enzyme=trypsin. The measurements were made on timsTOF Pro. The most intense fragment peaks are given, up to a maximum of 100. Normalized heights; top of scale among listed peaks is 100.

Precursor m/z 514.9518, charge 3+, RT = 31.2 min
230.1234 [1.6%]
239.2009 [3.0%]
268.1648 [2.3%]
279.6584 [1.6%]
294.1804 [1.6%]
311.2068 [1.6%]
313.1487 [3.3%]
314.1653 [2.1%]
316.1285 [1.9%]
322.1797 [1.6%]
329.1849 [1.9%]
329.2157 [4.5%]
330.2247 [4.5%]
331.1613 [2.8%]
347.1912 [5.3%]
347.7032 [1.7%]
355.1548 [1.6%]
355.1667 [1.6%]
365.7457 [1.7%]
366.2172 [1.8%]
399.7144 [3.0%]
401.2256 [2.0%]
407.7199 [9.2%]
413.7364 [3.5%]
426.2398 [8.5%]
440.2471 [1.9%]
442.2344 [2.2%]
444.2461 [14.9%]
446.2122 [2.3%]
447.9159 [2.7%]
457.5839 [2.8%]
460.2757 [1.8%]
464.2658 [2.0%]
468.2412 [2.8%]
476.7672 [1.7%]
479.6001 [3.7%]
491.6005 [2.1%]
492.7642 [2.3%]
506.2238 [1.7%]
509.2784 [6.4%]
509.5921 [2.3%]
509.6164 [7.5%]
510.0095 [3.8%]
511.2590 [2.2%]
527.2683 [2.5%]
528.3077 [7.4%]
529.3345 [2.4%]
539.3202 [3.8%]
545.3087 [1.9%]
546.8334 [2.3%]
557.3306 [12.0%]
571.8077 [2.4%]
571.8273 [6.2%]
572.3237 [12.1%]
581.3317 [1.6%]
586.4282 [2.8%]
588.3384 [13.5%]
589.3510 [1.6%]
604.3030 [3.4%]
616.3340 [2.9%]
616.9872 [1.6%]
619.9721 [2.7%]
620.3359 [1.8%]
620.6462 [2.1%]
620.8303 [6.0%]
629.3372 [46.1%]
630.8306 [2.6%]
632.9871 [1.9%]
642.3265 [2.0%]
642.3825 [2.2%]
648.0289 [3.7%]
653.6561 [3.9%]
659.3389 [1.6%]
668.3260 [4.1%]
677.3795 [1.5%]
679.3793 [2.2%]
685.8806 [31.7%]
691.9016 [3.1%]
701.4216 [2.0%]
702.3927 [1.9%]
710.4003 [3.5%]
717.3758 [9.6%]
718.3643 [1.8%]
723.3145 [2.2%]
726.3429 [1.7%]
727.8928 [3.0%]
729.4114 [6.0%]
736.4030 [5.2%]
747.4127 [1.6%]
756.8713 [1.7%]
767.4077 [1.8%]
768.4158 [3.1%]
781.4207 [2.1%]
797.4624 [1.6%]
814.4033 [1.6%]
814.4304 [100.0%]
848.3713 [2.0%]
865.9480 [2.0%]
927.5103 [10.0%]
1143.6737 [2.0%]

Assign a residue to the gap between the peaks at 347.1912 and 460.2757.
The gap amounts to 113.0845; the matching residue is leucine or isoleucine (L/I) at residue mass 113.0841.

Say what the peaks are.
268.1648 is b3-H2O | 311.2068 is internal SKI-H2O | 313.1487 is internal DSK-H2O | 329.1849 is y3-H2O | 329.2157 is internal SKI | 331.1613 is internal DSK | 347.1912 is y3 | 407.7199 is y8^2 | 413.7364 is b8^2 | 444.2461 is internal IDSK | 460.2757 is y4 | 464.2658 is y9^2 | 468.2412 is internal PEGAL | 509.2784 is precursor-NH3^3 | 509.6164 is precursor-NH3^3 iso1 | 528.3077 is y10^2 | 571.8273 is y11^2 | 588.3384 is y6 | 616.3340 is b6 | 620.3359 is y12-H2O^2 | 620.8303 is y12-NH3^2 | 629.3372 is y12^2 | 685.8806 is y13^2 | 701.4216 is a7 | 717.3758 is y7 | 727.8928 is y14-NH3^2 | 729.4114 is b7 | 736.4030 is y14^2 | 814.4304 is y8 | 927.5103 is y9

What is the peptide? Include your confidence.
- ATIDSKIPEGALAEK	high, 99%

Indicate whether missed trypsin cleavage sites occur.
The enzyme failed to cut after K6, giving a count of 1.

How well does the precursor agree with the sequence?
Calc. m/z 514.9506, error +2.3 ppm.

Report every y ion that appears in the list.
y3, y4, y6, y7, y8, y9, y10, y11, y12, y13 and y14.